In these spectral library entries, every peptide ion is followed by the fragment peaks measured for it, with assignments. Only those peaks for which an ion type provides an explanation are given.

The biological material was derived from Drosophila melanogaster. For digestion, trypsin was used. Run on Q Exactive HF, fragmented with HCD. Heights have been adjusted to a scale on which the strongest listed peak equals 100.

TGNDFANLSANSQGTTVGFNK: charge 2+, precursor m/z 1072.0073
261.155	13	y_2
388.146	19	b_4
465.246	52	y_4
564.317	22	y_5
606.256	14	b_6
665.363	17	y_6
703.266	19	b_7-NH3
720.306	9	b_7
766.414	13	y_7
816.356	14	b_8-NH3
823.432	23	y_8
833.376	15	b_8
903.384	8	b_9-NH3
951.474	9	y_9
1038.517	20	y_10
1152.568	27	y_11
1223.593	37	y_12
1293.616	12	y_13-NH3
1310.638	100	y_13
1423.738	35	y_14
1537.730	35	y_15
1608.783	26	y_16
Match confidence: confident, 99%

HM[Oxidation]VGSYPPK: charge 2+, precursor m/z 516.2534
84.082	15	imm(K-NH3)
110.072	80	imm(H)
129.103	16	y_1-H2O
221.104	18	b_4++
244.166	50	y_2
285.102	25	b_2
341.219	100	y_3
484.256	43	precursor-CH4SO++
528.219	16	b_5
627.289	23	b_6-CH4SO
673.281	18	b_6-H2O
691.290	61	b_6
747.399	15	y_7
Match confidence: confident, 99%

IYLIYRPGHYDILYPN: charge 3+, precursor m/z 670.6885
213.087	16	y_2-NH3
230.114	100	y_2
249.160	35	a_2
277.155	36	b_2
390.240	22	b_3
393.178	8	y_3
503.325	4	b_4
557.315	6	b_9++
570.236	7	internal-PGHYD
683.319	4	internal-PGHYDI
687.348	3	b_11-H2O++
696.361	71	b_11++
752.903	26	b_12++
809.449	9	b_13++
822.487	13	b_6
1113.617	10	b_9
1504.798	9	b_12
Match confidence: confident, 98%

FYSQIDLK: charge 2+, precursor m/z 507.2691
86.097	22	imm(L/I)
120.081	87	imm(F)
136.076	66	imm(Y)
147.113	10	y_1
216.098	16	internal-SQ
260.197	29	y_2
283.144	67	a_2
375.226	11	y_3
444.209	15	internal-SQID
488.306	9	y_4
703.399	100	y_6
866.459	18	y_7
Match confidence: confident, 99%

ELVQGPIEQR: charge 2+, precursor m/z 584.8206
84.045	11	imm(E-H2O)
86.097	29	imm(L/I)
101.072	7	imm(Q)
102.056	8	a_1
175.119	6	y_1
186.089	6	internal-QG
215.139	34	a_2
225.124	8	b_2-H2O
243.134	44	b_2
303.179	13	y_2
324.194	7	b_3-H2O
342.202	8	b_3
432.220	15	y_3
642.361	30	y_5
699.382	100	y_6
810.416	23	y_7-NH3
827.442	65	y_7
926.508	22	y_8
Match confidence: confident, 99%